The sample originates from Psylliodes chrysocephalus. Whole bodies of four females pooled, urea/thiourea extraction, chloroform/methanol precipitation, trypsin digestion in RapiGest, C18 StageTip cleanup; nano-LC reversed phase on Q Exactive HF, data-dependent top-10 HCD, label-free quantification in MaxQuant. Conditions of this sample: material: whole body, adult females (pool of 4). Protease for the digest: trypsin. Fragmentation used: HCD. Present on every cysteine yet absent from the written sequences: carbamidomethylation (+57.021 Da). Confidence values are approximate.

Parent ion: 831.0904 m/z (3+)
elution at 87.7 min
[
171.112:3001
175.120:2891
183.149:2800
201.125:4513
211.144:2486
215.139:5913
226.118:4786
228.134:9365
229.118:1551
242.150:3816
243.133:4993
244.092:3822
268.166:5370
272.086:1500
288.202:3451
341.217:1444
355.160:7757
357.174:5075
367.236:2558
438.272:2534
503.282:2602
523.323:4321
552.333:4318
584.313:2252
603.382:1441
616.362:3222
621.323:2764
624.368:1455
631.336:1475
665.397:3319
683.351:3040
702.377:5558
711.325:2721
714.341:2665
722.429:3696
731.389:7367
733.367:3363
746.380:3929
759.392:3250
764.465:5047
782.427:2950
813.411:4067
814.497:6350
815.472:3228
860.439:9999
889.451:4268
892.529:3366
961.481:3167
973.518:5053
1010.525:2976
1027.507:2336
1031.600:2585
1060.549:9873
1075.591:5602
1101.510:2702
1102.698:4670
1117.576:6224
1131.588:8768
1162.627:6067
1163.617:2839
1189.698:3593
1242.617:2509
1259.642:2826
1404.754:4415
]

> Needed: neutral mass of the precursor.
2490.249 Da, calculated as (m/z − 1.00728) × 3.

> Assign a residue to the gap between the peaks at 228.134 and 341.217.
The gap amounts to 113.083; the matching residue is leucine or isoleucine (L/I) at residue mass 113.084.

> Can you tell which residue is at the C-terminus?
The residue is lysine (K).

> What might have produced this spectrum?
LNLNEFVSDSLQASIEDLNEIK 0.99

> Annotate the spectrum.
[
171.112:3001 ?
175.120:2891 ?
183.149:2800 ?
201.125:4513 ?
211.144:2486 ?
215.139:5913 ?
226.118:4786 ?
228.134:9365 b2
229.118:1551 ?
242.150:3816 ?
243.133:4993 ?
244.092:3822 ?
268.166:5370 ?
272.086:1500 ?
288.202:3451 ?
341.217:1444 b3
355.160:7757 ?
357.174:5075 LNE internal
367.236:2558 ?
438.272:2534 ?
503.282:2602 y4
523.323:4321 ?
552.333:4318 ?
584.313:2252 b5
603.382:1441 ?
616.362:3222 y5
621.323:2764 y11-H2O(2+)
624.368:1455 ?
631.336:1475 ?
665.397:3319 ?
683.351:3040 ?
702.377:5558 ?
711.325:2721 ?
714.341:2665 b6-NH3
722.429:3696 ?
731.389:7367 y6
733.367:3363 ?
746.380:3929 ?
759.392:3250 ?
764.465:5047 ?
782.427:2950 ?
813.411:4067 b7-NH3
814.497:6350 ?
815.472:3228 ?
860.439:9999 y7
889.451:4268 ?
892.529:3366 ?
961.481:3167 ?
973.518:5053 y8
1010.525:2976 ?
1027.507:2336 ?
1031.600:2585 ?
1060.549:9873 y9
1075.591:5602 ?
1101.510:2702 b10-H2O
1102.698:4670 ?
1117.576:6224 ?
1131.588:8768 y10
1162.627:6067 ?
1163.617:2839 ?
1189.698:3593 ?
1242.617:2509 y11-NH3
1259.642:2826 y11
1404.754:4415 ?
]
Probably mixed in: EVPTELLEVPAVVGVEVELSEAGK [z=3] - b2 229.118, y7 733.367, b7 782.427, y9 961.481, y11 1117.576